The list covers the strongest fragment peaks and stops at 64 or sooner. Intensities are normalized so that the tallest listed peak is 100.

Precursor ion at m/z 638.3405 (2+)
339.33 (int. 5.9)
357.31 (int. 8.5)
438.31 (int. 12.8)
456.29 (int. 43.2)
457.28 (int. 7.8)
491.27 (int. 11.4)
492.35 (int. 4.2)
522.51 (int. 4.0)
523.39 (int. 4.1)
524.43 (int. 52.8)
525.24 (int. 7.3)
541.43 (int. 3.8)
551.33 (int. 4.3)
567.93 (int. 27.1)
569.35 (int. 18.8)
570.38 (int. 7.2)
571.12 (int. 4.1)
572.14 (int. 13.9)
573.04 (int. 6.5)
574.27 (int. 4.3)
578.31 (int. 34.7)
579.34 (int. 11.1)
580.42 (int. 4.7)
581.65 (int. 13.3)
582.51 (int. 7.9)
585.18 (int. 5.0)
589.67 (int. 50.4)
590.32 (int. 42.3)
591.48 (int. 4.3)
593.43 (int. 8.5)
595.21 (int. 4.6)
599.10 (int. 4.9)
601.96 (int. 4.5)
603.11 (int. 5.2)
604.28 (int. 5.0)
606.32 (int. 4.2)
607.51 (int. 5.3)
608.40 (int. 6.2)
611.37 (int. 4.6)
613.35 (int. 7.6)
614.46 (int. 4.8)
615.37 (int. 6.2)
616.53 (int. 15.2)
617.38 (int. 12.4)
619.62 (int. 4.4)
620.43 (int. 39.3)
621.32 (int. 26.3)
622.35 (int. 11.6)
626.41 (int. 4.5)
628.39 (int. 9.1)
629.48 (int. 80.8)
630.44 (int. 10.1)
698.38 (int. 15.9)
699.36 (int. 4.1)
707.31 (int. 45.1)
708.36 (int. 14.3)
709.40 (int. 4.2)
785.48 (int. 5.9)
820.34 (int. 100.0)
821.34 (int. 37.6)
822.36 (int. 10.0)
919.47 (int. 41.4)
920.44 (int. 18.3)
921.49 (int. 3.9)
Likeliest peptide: IDKVIESGVC[+57.0215]R (prob. 99%)
Modifications: carbamidomethylation on C10; Molecular formula: C53H94N16O18S; Monoisotopic mass: 1274.6653 Da; Backbone bonds with an ion: 6 of 10; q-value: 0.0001; From protein: Importin subunit alpha (CHLRE_04g215850v5, A8J9Q1); Species: Chlamydomonas reinhardtii; Residues the ladder does not order: I1-D2, G8-R11
Annotation:
y7: 820.34
precursor-H2O^2: 629.48
y9^2: 524.43
y6: 707.31
b4: 456.29
y8: 919.47
y7 iso1: 821.34
y5: 578.31
b5: 569.35
y8 iso1: 920.44
b6: 698.38
y6 iso1: 708.36
b4-H2O: 438.31
y4: 491.27
y5 iso1: 579.34
b3: 357.31
b4 iso1: 457.28
b5 iso1: 570.38
b7: 785.48
b5-H2O: 551.33
y4 iso1: 492.35
b6 iso1: 699.36

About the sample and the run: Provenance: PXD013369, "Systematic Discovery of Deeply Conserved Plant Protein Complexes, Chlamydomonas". Species: Chlamydomonas reinhardtii. Digestion was done with trypsin. The data were collected using CID fragmentation. The fragment scans are low resolution (about ±0.5 m/z).